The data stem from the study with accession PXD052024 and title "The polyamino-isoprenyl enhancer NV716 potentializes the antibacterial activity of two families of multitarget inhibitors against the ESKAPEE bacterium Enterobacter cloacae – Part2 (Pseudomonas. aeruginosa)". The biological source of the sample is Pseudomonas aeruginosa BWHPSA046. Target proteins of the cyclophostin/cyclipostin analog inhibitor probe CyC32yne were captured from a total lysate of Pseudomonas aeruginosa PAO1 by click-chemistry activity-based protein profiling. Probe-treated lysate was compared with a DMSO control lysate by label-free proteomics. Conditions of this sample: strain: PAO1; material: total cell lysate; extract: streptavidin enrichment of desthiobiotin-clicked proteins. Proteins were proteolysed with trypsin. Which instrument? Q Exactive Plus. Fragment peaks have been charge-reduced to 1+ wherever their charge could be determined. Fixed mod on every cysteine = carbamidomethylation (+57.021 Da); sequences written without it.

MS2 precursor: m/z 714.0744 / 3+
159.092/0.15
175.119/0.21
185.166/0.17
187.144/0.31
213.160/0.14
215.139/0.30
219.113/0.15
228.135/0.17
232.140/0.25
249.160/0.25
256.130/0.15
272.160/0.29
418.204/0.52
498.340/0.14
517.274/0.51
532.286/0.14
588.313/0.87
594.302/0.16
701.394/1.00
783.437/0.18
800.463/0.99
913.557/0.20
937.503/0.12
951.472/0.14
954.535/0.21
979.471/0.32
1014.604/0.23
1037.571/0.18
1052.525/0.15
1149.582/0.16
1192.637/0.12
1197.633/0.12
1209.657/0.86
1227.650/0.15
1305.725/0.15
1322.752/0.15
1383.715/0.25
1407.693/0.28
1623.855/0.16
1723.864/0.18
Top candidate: SVRPETLK(+43.01)TATLVLAVGEGR
P(correct): 0.90
Calculated monoisotopic mass: 2139.2012 Da | Precursor error: +0.1 ppm | Share of listed intensity explained: 66% | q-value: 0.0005 | Protein match: Cytosol aminopeptidase (pepA, O68822) | Organism: Pseudomonas aeruginosa | Stretches of unproven order: S1-L7, T9-A10, T11-L12, G17-E18
Peak assignments: 175.119 (y1); 185.166 (int LV-CO); 187.144 (int TL-CO); 213.160 (int LV); 215.139 (int TL); 228.135 (int AVG); 232.140 (y2); 418.204 (y4); 517.274 (y5); 588.313 (y6); 701.394 (y7); 783.437 (b7); 800.463 (y8); 937.503 (b8-NH3); 954.535 (b8); 1014.604 (y10); 1037.571 (b9-H2O); 1209.657 (b11-H2O); 1322.752 (b12-H2O)